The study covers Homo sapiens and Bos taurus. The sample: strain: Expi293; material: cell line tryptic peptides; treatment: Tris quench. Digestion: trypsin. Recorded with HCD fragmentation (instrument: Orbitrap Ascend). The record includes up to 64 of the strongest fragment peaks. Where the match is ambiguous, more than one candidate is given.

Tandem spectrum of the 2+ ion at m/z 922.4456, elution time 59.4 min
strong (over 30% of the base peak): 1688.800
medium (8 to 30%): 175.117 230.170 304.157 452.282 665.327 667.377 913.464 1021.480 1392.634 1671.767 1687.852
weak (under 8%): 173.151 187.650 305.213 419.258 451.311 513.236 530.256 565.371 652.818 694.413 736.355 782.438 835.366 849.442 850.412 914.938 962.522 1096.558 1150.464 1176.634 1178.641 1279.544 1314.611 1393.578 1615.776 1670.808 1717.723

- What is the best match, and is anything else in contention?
  [TMTpro]-FLEESVSMSPEER
Match probability: 99%

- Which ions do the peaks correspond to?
  175.117 = y1, 304.157 = y2, 530.256 = y4, 835.366 = y7, 1021.480 = y9, 1279.544 = y11, 1392.634 = y12, 452.282 = b1, 565.371 = b2, 694.413 = b3, 513.236 = y4-NH3, 913.464 = parent-H2O 2+, 305.213 = tag ion

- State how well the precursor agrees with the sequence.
  The expected m/z is 922.4570, making the error -12.3 ppm.